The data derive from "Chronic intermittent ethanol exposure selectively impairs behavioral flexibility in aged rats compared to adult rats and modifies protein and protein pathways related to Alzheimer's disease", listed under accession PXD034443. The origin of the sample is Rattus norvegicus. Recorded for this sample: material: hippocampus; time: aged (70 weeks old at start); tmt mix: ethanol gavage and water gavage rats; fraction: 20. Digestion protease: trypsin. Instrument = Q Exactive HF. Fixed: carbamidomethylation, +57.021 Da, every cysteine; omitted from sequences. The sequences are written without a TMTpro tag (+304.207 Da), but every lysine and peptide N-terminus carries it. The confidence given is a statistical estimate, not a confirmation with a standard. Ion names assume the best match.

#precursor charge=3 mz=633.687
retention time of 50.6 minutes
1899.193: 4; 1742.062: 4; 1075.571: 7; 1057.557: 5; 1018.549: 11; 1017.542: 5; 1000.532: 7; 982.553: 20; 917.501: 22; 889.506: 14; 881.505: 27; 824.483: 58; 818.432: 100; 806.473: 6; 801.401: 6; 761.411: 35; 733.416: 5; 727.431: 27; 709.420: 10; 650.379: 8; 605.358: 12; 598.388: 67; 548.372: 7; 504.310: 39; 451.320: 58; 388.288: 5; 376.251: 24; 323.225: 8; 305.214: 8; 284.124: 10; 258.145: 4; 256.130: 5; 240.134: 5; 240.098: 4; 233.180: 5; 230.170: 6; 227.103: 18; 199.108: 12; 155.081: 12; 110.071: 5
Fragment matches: 451.32 (y1 +K), 598.39 (y2 +F), 727.43 (y3 +E), 824.48 (y4 +P), 881.51 (y5 +G), 982.55 (y6 +T), 376.25 (b1 +A), 504.31 (b2 +Q), 761.41 (b4 +EQ), 818.43 (b5 +G), 917.50 (b6 +V), 1018.55 (b7 +T), 1075.57 (b8 +G), 709.42 (y3-H2O), 806.47 (y4-H2O), 801.40 (b5-NH3), 1000.53 (b7-H2O), 1057.56 (b8-H2O), 605.36 (a3), 733.42 (a4), 889.51 (a6), 155.08 (int(GP)), 199.11 (int(PE-CO)), 227.10 (int(PE)), 240.13 (int(GVT-H2O)), 256.13 (int(TGP)), 258.15 (int(GVT)), 284.12 (int(GPE)), 305.21 (cleaved tag)
Candidate: AQEQGVTGPEFK
Chance of being right: 0.99
Modified residues: only the fixed ones | Calculated mass: 1898.0395 Da | Intensity explained: 91% | Protein's organism: Rattus norvegicus | Neutral mass: 1898.039 Da | Order taken from the database: E3-Q4